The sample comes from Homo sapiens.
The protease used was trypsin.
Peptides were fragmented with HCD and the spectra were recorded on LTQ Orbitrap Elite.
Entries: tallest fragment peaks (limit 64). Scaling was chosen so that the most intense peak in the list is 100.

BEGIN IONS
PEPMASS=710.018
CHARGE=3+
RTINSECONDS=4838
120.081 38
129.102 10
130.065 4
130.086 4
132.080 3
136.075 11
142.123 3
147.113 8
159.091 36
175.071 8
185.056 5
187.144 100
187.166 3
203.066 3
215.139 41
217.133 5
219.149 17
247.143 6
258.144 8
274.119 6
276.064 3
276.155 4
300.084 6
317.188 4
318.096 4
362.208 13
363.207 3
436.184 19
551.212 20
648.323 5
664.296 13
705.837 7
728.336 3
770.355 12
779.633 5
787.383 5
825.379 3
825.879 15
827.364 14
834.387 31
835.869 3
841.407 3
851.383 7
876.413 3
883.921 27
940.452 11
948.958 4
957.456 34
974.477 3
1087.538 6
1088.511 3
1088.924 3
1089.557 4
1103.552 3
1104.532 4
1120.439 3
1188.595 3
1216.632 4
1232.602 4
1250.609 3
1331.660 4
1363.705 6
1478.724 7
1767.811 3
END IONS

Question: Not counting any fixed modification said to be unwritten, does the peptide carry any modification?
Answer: Yes. Modification list: carbamidomethylation on C15.

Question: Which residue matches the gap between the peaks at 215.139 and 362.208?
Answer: A difference of 147.069 is observed; it matches phenylalanine (F), residue mass 147.068.

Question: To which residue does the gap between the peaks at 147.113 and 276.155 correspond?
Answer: Measured gap 129.042 versus residue mass 129.043: a match to glutamate (E).

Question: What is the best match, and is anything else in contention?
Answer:
1. TLFVQEDRAQLYIDC(cam)EK (0.99)

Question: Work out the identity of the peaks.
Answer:
147.113 → y1
276.155 → y2
436.184 → y3
551.212 → y4
664.296 → y5
827.364 → y6
940.452 → y7
648.323 → y10++
705.837 → y11++
770.355 → y12++
834.387 → y13++
883.921 → y14++
957.456 → y15++
215.139 → b2
362.208 → b3
1188.595 → b10
129.102 → y1-H2O
130.086 → y1-NH3
258.144 → y2-H2O
825.379 → y13-H2O++
825.879 → y13-NH3++
187.144 → a2
219.149 → internal FV-CO
247.143 → internal FV
276.064 → internal DC(cam)
120.081 → imm F
136.075 → imm Y

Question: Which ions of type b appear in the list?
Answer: b2, b3 and b10.

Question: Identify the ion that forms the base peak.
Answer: The signal at m/z 187.144 is annotated a2: the first 2 residues (TL), charge 1+, minus CO.

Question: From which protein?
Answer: Thrombospondin-1 (THBS1, P07996), residues 157 to 173.